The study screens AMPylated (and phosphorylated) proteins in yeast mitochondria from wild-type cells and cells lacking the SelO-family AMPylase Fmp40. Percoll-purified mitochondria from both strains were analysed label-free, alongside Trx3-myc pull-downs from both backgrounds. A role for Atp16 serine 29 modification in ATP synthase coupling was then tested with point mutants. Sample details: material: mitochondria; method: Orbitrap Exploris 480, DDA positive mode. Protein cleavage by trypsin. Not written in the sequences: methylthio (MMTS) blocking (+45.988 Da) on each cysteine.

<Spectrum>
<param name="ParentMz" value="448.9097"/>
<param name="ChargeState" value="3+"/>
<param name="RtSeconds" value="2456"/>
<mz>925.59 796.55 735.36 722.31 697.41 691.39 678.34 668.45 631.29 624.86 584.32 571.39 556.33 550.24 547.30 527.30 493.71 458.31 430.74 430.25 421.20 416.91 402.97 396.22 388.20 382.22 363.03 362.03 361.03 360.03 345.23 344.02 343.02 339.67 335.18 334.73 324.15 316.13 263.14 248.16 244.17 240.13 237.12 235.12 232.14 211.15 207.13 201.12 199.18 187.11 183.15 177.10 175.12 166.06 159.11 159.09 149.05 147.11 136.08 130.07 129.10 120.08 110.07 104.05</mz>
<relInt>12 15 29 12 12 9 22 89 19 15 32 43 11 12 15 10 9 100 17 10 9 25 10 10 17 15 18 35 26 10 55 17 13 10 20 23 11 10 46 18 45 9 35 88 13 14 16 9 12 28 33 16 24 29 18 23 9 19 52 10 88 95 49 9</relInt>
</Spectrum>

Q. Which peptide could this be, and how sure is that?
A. QM(ox)KPFLGPWPK
P(correct): 0.95
Alternative assignments: none found

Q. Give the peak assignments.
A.
104.05  M immonium
120.08  F immonium
129.10  y1-H2O
147.11  y1
159.09  W immonium
244.17  y2
430.25  y3
527.30  y4
584.32  y5
631.29  b5-NH3
697.41  y6

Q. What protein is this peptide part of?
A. Altered inheritance of mitochondria protein 9, mitochondrial (AIM9, P40053), residues 328 to 338.

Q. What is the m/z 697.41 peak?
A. What appears at m/z 697.41 is y6, namely the last 6 residues (LGPWPK), charge 1+.

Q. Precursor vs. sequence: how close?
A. The calculated m/z is 448.9093, so the error is +0.9 ppm.

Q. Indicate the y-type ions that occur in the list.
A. y1, y2, y3, y4, y5 and y6.